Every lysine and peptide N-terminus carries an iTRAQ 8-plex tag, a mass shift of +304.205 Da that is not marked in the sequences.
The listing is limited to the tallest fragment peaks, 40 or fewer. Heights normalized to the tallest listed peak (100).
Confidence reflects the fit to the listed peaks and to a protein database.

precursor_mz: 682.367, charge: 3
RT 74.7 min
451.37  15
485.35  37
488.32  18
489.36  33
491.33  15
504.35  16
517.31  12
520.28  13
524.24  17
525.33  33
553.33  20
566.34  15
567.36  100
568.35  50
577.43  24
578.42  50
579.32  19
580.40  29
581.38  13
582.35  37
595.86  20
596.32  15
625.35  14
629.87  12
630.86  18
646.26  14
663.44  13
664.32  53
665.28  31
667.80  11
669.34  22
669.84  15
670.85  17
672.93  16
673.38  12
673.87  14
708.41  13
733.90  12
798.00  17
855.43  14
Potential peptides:
1. LHEYNTQFQEK (good, 90%)
Calculated monoisotopic mass: 2044.0839 Da
Share of listed intensity explained: 16%
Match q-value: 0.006
Source protein: Phosphatidylinositol 3-kinase regulatory subunit alpha (Pik3r1, P26450)
Stretches of unproven order: L1-Q7
Marked peaks: 451.37 y1 | 580.40 y2 | 581.38 y2 13C | 595.86 b7 2+ | 669.34 b8 2+ | 708.41 y3 | 798.00 b10 2+ | 855.43 y4

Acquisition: The sample analysed here came from Mus musculus. The sample: strain: Ht22; material: cells; extract: PI3K p85 immunoprecipitate; mixed channels: astrocyte conditioned media x3, cell-free media x3, blocking-peptide negative control. The protease here was trypsin. Instrument: Orbitrap Fusion (fragmentation by CID). Fragment m/z values are accurate only to about 0.5.